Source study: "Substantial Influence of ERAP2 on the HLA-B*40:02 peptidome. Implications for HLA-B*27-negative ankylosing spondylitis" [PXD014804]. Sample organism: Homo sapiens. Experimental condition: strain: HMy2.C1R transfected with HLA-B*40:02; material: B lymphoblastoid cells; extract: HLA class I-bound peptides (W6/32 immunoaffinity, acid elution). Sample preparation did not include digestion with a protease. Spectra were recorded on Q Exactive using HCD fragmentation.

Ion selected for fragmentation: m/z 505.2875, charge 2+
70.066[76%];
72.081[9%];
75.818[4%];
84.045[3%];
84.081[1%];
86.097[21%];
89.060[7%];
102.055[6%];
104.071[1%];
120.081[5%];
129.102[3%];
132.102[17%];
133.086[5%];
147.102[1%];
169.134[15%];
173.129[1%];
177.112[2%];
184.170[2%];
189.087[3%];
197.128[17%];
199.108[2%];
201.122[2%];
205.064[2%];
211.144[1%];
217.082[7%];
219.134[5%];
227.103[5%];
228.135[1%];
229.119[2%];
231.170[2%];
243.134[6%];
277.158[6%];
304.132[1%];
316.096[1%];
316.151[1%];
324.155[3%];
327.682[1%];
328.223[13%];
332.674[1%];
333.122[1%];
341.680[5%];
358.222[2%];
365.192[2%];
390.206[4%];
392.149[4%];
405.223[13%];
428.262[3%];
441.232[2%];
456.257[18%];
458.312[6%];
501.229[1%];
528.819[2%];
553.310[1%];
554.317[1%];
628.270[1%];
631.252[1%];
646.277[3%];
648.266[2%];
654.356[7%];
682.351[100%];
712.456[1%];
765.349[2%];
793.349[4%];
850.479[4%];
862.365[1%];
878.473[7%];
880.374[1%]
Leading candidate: REAVPEPVL (prob. 0.99)
Taxon: Homo sapiens
Order not shown by the fragments: R1-V4
Peak assignments: 682.35 b(6) | 70.07 immonium P | 86.10 immonium L/I | 456.26 b(4) | 197.13 int(VP) | 132.10 y(1) | 169.13 int(VP-CO) | 328.22 y(3) | 72.08 immonium V | 878.47 b(8) | 654.36 a(6) | 277.16 b(5)++ | 102.06 immonium E | 341.68 b(6)++ | 227.10 int(PE) | 390.21 b(7)++ | 850.48 a(8) | 428.26 a(4) | 84.05 immonium E-H2O | 324.16 int(PEP) | 231.17 y(2) | 199.11 int(PE-CO) | 554.32 y(5) | 332.67 b(6)-H2O++ | 553.31 b(5)